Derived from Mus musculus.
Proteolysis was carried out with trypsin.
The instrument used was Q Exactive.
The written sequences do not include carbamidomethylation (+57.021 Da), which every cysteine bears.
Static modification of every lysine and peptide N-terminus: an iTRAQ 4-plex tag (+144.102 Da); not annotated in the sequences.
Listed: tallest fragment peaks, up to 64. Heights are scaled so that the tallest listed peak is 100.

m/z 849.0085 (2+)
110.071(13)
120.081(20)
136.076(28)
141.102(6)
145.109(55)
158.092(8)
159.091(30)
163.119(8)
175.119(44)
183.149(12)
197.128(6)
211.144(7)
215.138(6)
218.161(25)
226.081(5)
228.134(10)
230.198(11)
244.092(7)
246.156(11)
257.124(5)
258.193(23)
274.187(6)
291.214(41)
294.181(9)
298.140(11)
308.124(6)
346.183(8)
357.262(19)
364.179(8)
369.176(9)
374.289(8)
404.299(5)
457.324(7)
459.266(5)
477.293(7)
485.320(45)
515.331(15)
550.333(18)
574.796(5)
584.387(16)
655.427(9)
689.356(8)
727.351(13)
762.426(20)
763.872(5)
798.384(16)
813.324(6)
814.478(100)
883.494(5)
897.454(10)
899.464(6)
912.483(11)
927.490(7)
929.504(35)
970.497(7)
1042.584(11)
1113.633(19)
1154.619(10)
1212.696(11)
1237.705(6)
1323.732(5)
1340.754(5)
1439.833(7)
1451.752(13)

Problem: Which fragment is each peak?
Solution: y1 +R = 175.119; y4 +NIL = 515.331; y7 +GLE = 814.478; y8 +N(deam) = 929.504; y9 +L = 1042.584; y10 +A = 1113.633; y11 +V = 1212.696; y12 +Q = 1340.754; y13 +V = 1439.833; b1 +I = 258.193; b2 +V = 357.262; b3 +Q = 485.320; b4 +V = 584.387; b5 +A = 655.427; y1-NH3 = 158.092; y8-NH3 = 912.483; y12-NH3 = 1323.732; a1 = 230.198; a3 = 457.324; internal-EN-H2O = 226.081; internal-VQ = 228.134; internal-EN = 244.092; intact tag = 145.109

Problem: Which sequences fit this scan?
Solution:
1. IVQVALN(deam)GLENILR (99%)

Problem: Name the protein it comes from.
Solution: Importin subunit alpha-5 (Kpna1, Q60960), residues 439 to 452 (shared; other genes: 1).